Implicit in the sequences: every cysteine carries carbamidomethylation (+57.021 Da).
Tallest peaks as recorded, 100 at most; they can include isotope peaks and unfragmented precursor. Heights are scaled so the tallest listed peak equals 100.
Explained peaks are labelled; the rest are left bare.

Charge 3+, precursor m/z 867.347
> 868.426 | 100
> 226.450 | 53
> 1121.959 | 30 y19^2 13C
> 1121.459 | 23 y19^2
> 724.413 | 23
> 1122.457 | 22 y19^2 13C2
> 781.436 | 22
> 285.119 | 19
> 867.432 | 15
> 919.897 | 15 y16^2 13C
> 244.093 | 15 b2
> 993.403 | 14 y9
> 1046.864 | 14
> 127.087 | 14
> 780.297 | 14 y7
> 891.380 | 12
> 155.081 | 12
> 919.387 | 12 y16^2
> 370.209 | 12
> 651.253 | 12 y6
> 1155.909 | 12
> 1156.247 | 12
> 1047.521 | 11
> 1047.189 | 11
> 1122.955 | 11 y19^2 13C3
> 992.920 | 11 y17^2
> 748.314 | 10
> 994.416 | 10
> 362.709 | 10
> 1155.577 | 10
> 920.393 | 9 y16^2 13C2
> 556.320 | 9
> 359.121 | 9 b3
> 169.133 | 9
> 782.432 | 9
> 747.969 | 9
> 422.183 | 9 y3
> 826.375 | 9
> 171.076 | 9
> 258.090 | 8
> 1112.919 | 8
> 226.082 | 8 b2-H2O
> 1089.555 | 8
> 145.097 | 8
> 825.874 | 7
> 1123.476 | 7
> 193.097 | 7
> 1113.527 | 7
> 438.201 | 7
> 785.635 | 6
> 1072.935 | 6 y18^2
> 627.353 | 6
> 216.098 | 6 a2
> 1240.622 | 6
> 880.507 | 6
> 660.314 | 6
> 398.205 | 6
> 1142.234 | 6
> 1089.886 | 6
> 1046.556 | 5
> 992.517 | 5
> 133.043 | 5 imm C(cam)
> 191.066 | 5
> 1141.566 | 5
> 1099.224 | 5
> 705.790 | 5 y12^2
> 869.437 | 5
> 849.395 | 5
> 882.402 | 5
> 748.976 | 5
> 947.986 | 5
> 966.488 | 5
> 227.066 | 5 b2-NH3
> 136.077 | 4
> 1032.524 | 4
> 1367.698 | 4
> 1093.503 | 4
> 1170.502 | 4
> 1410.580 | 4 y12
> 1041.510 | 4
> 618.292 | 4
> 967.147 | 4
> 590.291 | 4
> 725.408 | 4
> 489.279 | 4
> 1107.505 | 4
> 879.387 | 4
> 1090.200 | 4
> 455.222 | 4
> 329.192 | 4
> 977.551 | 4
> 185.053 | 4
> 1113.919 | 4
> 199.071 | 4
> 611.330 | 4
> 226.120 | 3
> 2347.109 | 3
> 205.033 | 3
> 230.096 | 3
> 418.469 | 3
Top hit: NEDPCFGPCICKENVEGGDCSR, fairly high
Bonds covered: 10 of 21 | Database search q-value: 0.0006 | Protein: Laminin subunit alpha-2 (LAMA2, P24043) | Precursor neutral mass: 2599.019 Da | Order not fixed by the main ion series: N1-E2, G7-I10, C11-E13, N14-V15, G17-D19, C20-R22

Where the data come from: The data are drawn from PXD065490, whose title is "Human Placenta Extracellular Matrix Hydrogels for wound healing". Derived from Homo sapiens. Proteolysis was carried out with trypsin. The mass spectrometer was Orbitrap Exploris 480.